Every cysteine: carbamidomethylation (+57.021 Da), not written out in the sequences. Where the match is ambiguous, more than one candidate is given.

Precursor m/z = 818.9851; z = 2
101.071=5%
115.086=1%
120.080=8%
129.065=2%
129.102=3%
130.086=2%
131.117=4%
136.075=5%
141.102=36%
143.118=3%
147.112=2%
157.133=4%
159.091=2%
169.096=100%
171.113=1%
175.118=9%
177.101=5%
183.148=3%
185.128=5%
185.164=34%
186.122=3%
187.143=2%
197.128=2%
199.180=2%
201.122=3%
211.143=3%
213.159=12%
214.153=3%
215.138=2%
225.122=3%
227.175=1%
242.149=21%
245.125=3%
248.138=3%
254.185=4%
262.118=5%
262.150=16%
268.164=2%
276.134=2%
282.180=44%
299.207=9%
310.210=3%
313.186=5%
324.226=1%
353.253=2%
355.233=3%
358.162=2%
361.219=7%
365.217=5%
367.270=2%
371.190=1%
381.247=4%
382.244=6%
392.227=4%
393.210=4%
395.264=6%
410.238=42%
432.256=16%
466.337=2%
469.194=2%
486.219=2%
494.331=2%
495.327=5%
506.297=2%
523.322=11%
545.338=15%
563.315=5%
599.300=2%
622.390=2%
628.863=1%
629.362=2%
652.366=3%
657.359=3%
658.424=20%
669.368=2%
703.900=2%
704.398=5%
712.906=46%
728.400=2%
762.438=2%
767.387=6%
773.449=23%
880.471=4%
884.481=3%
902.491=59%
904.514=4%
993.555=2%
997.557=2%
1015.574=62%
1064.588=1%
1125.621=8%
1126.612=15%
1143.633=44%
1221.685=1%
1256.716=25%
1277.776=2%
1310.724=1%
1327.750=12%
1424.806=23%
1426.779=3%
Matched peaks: 175.118 = y1, 262.150 = y2, 361.219 = y3, 432.256 = y4, 545.338 = y5, 658.424 = y6, 773.449 = y7, 902.491 = y8, 1015.574 = y9, 1143.633 = y10, 1256.716 = y11, 628.863 = y11++, 1327.750 = y12, 1424.806 = y13, 712.906 = y13++, 762.438 = y14++, 213.159 = b2, 310.210 = b3, 381.247 = b4, 494.331 = b5, 622.390 = b6, 245.125 = y2-NH3, 884.481 = y8-H2O, 997.557 = y9-H2O, 1125.621 = y10-H2O, 1126.612 = y10-NH3, 563.315 = y10-H2O++, 1310.724 = y12-NH3, 703.900 = y13-H2O++, 704.398 = y13-NH3++, 185.164 = a2, 353.253 = a4, 466.337 = a5, 141.102 = internal-PA-CO, 143.118 = internal-AV-CO, 157.133 = internal-AL-CO, 169.096 = internal-PA, 171.113 = internal-AV, 185.128 = internal-AL, 197.128 = internal-VP, 199.180 = internal-IL-CO, 214.153 = internal-LQ-CO, 227.175 = internal-IL, 242.149 = internal-LQ, 268.164 = internal-VPA, 282.180 = internal-PAL, 313.186 = internal-ALQ, 355.233 = internal-LQI, 358.162 = internal-IED, 371.190 = internal-QIE, 410.238 = internal-PALQ, 486.219 = internal-QIED, 523.322 = internal-PALQI, 652.366 = internal-PALQIE, 101.071 = immonium Q, 629.362 = y11++ iso1
First choice: LVPALQIEDILAVSR
Chance of being right: 99%
Elemental formula: C74H129N19O22
Calculated monoisotopic mass: 1635.9560 Da
Error: -0.2 ppm
Intensity explained: 85%
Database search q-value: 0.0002

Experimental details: The proteins were cleaved with trypsin. Instrument: Q Exactive HF, HCD.